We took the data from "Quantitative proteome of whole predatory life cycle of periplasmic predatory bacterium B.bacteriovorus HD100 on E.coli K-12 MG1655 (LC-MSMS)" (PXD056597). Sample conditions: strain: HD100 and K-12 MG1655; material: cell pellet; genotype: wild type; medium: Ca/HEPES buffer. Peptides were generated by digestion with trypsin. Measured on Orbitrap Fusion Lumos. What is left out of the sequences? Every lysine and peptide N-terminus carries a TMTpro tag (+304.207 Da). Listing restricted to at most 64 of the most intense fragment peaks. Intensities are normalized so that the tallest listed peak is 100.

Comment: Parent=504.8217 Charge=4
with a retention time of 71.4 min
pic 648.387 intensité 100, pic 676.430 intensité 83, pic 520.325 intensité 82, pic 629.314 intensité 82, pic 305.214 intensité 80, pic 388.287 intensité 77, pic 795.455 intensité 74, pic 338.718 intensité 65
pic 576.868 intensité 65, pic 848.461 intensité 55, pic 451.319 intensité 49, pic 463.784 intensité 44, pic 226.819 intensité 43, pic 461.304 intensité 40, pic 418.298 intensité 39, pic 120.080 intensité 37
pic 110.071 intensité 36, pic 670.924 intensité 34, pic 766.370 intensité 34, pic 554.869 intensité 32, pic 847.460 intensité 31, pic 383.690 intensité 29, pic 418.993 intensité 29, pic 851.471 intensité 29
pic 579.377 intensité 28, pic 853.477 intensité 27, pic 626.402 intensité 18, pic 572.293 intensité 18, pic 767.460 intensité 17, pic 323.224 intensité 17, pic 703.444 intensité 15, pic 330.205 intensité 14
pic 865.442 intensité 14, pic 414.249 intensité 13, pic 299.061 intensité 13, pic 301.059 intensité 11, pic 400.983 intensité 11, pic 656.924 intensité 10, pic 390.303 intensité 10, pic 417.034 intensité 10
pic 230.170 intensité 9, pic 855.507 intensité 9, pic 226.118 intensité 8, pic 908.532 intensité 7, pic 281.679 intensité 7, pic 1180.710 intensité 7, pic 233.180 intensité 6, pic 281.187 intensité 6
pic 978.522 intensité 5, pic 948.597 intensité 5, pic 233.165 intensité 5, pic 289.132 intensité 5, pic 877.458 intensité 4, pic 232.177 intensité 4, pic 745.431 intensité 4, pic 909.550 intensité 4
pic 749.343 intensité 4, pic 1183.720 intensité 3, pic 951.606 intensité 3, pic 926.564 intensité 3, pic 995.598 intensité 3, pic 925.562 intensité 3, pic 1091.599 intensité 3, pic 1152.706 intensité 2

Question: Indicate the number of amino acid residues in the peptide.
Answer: It contains 9 residues.

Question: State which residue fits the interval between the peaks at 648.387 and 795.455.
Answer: The interval measures 147.068 and matches phenylalanine (F), residue mass 147.068.

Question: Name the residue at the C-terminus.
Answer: Lysine, symbol K.

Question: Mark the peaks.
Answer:
- y1, 451.319
- y2, 579.377
- y3, 676.430
- y3^2+, 338.718
- y4^2+, 554.869
- b1, 418.298
- b3, 648.387
- b4, 795.455
- b5, 908.532
- b6^2+, 670.924
- y2-NH3^2+, 281.679
- y3-NH3^2+, 330.205
- a1, 390.303
- a4, 767.460
- Imm-F, 120.080
- whole tag, 305.214

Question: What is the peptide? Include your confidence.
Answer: ITEFIKPQK 0.99

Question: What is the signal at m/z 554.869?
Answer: m/z 554.869 is labelled y4^2+, which refers to the last 4 residues (KPQK), charge 2+.

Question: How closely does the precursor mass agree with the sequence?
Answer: The calculated m/z comes out at 504.8223, for an error of -1.2 ppm.